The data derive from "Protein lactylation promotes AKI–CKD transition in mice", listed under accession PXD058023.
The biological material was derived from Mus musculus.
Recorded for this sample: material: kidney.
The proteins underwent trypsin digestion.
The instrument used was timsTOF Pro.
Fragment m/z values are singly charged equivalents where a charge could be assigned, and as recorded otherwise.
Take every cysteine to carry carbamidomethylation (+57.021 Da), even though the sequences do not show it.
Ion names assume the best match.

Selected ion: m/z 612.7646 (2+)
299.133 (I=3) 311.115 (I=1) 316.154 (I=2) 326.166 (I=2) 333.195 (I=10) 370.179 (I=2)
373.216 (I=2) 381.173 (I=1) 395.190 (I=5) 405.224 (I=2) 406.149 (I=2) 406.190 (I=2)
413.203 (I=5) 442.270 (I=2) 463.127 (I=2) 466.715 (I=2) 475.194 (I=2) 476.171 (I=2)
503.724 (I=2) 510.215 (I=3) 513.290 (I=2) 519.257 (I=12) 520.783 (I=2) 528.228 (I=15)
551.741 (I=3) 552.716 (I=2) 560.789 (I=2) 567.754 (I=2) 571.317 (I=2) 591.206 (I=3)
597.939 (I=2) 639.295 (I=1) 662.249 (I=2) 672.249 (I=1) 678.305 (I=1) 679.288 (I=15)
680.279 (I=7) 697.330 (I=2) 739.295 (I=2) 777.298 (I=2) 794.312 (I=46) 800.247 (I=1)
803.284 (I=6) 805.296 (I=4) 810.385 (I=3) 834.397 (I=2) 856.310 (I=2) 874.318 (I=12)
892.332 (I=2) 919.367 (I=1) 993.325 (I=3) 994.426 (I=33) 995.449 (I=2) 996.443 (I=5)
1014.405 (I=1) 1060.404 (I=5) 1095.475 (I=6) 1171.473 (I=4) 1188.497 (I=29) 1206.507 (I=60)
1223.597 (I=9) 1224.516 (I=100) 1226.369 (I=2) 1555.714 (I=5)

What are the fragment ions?
y2 +WK at 333.195, y4 +DA at 519.257, y5 +C at 679.288, y6 +D at 794.312, y7 +K(lac) at 994.426, y8 +T at 1095.475, b7 at 892.332, y5-NH3 at 662.249, b3-H2O at 413.203, b4-H2O at 528.228, b6-H2O at 803.284, b7-H2O at 874.318, b8-H2O at 1060.404, precursor at 1224.516, K(lac)DCD internal at 591.206

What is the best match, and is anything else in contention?
#1 ETK(lac)DCDAWK, 0.90

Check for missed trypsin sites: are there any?
No missed cleavages.

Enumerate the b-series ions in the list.
b7.

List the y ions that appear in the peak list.
y2, y4, y5, y6, y7 and y8.